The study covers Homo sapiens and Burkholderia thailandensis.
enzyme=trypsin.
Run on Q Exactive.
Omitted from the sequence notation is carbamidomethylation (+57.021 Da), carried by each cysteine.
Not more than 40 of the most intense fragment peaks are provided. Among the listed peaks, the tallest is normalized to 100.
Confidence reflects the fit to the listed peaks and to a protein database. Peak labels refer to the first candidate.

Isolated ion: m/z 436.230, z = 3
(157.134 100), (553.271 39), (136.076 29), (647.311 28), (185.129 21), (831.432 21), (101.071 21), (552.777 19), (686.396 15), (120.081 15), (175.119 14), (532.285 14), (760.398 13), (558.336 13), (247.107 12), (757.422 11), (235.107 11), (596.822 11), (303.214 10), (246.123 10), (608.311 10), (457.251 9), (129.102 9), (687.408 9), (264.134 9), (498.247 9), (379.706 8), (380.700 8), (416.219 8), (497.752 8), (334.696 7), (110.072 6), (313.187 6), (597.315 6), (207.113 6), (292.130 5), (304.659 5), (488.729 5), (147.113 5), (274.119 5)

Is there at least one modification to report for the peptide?
No, nothing to report.

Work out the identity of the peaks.
147.113 → y1
303.214 → y2
532.285 → y4
647.311 → y5
760.398 → y6
380.700 → y6 2+
831.432 → y7
416.219 → y7 2+
497.752 → y8 2+
185.129 → b2
313.187 → b3
129.102 → y1-H2O
552.777 → y9-H2O 2+
553.271 → y9-NH3 2+
157.134 → a2
207.113 → internal-YA-CO
235.107 → internal-YA
264.134 → internal-QY-CO
292.130 → internal-QY
101.071 → immonium Q
136.076 → immonium Y

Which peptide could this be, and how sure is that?
AIQYAIDNDRK
Conf.: confident
Runners-up: none in contention